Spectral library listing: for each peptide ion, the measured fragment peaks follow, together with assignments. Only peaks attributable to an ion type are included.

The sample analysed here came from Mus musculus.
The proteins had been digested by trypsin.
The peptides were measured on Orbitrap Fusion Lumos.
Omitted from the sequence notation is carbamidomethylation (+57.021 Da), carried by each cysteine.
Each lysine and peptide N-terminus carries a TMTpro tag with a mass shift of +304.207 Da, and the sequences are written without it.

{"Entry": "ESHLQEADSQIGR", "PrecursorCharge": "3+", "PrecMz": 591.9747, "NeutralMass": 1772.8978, "mzs": [101.072, 110.072, 175.120, 305.216, 329.682, 434.257, 521.290, 560.315, 658.347, 746.380, 875.435, 986.441, 1003.475], "intensities": [16, 100, 27, 28, 25, 61, 56, 34, 27, 35, 19, 16, 22], "ann": ["Imm-Q", "Imm-H", "y1", "tag ion", "b3++", "b1", "b2", "y5", "b3", "y7", "y8", "y9-NH3", "y9"]}
P(correct): 99%